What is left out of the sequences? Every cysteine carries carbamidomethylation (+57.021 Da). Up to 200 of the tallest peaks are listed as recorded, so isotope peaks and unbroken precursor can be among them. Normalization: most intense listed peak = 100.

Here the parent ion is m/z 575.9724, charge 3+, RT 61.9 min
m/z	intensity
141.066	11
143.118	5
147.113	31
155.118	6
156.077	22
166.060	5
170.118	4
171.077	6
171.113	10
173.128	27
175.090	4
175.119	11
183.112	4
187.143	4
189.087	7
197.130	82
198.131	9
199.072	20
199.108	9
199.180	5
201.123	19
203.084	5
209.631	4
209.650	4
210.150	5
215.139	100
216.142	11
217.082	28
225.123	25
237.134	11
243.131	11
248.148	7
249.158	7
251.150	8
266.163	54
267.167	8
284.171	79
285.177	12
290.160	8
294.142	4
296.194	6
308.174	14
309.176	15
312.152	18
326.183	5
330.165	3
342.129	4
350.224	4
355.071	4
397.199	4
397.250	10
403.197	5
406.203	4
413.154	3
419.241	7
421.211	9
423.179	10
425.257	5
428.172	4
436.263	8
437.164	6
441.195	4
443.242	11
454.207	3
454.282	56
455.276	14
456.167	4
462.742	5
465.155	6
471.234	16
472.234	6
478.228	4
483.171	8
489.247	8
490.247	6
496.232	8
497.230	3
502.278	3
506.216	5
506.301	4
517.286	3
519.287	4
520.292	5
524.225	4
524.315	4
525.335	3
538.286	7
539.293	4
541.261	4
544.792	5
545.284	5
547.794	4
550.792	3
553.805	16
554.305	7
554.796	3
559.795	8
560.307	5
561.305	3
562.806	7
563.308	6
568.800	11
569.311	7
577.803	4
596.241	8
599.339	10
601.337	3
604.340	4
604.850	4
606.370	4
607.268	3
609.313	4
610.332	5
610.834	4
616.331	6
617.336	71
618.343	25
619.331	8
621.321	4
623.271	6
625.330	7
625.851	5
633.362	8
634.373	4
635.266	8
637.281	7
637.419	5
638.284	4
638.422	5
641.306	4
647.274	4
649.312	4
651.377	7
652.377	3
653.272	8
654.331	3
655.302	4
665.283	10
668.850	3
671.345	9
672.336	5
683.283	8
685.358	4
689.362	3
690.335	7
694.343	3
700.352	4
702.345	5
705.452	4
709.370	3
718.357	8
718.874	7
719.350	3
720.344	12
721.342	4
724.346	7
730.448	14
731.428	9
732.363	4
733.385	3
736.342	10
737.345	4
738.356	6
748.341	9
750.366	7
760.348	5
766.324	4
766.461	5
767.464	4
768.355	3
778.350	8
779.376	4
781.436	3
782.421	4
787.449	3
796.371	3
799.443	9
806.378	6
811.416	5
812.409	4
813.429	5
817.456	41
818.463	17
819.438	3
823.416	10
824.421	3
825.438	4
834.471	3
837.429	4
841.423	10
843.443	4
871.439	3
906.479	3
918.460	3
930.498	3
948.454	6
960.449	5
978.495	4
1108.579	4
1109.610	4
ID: ELSELSLLSLYGIHK with an aluminium ion in place of three protons (+23.958 Da) (unlocalised)
Est. probability: 90%
Alternatives: n/a
Protein's organism: Homo sapiens | Measured neutral mass: 1724.895 Da
Labelled peaks: 147.11 y(1) | 284.17 y(2) | 397.25 y(3) | 454.28 y(4) | 617.34 y(5) | 309.18 y(5)++ | 817.46 y(7) | 243.13 b(2) | 330.17 b(3) | 483.17 b(4) | 596.24 b(5) | 683.28 b(6) | 796.37 b(7) | 266.16 y(2)-H2O | 436.26 y(4)-H2O | 799.44 y(7)-H2O | 733.39 y(13)-H2O++ | 225.12 b(2)-H2O | 312.15 b(3)-H2O | 465.16 b(4)-H2O | 665.28 b(6)-H2O | 778.35 b(7)-H2O | 215.14 a(2) | 308.17 internal GIH | 421.21 internal SLYG | 471.23 internal YGIH | 216.14 a(2) isotope | 267.17 y(2)-H2O isotope | 285.18 y(2) isotope | 472.23 internal YGIH isotope | 618.34 y(5) isotope | 818.46 y(7) isotope

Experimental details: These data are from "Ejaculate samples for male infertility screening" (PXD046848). Organism of origin: Homo sapiens. Sample details: material: seminal plasma; clinical group: healthy normozoospermic fertile. Digestion of the proteins employed trypsin. Data acquired on Q Exactive HF.